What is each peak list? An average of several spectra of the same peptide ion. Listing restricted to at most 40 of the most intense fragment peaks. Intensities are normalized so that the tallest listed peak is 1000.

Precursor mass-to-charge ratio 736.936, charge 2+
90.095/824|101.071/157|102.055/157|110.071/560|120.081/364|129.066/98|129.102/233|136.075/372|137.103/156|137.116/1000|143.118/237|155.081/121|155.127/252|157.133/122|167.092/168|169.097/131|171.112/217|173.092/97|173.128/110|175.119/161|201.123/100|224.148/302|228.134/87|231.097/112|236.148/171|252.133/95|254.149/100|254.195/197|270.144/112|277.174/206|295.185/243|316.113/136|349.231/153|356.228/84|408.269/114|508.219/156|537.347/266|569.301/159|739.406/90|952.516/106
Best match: SK(+8.01)AILAAAGIAEDVK(+8.01) (99%)
Formula: C52[13C]12H113N13[15N]4O21
Monoisotopic mass: 1471.8581 Da
Explained intensity: 33%
Protein: Small ribosomal subunit protein uS13 (rpsM, P0A7S9)
Location: 30-44
Taxon: Escherichia coli
Order not fixed by the main ion series: S1-K2, G9-I10, A11-D13
Fragment annotation: 155.127 -> y1 +K(+8.01) | 254.195 -> y2 +V | 569.301 -> y5 +AED | 739.406 -> y7 +GI | 952.516 -> y10 +AAA | 224.148 -> b2 +SK(+8.01) | 295.185 -> b3 +A | 408.269 -> b4 +I | 137.116 -> y1-H2O | 277.174 -> b3-H2O | 102.055 -> immonium E

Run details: The specimen is from Escherichia coli. Fragmentation was done with HCD.